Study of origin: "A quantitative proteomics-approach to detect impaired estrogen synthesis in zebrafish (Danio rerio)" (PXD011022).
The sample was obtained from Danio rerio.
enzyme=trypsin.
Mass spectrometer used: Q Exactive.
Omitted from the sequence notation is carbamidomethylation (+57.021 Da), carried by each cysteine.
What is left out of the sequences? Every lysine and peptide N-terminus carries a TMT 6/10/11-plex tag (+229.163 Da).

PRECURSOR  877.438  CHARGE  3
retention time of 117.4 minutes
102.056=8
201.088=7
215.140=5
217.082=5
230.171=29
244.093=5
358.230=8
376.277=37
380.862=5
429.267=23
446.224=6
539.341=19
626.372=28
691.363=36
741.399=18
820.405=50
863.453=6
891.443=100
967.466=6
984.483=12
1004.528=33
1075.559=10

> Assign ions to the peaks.
b6 891.443 | b5 820.405 | y1 376.277 | b4 691.363 | b7 1004.528 | tag ion 230.171 | y3 626.372 | b2 429.267 | y2 539.341 | y4 741.399 | y6 984.483 | b8 1075.559 | imm(E) 102.056 | b1 358.230 | int(EA) 201.088 | a6 863.453 | y6-NH3 967.466 | int(NE) 244.093 | int(DT) 217.082 | int(TL) 215.140

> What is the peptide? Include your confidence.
{"QAFDEAIAELDTLNEDSYK": "very strong, 99%"}

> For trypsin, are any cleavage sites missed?
Missed cleavages: none.

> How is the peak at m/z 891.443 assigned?
The m/z 891.443 peak is b6, meaning the first 6 residues (QAFDEA), charge 1+.

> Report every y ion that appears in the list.
y1, y2, y3, y4 and y6.

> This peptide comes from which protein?
Tyrosine 3-monooxygenase/tryptophan 5-monooxygenase activation protein, theta polypeptide a (ywhaqa, Q7ZUM0), residues 194 to 212.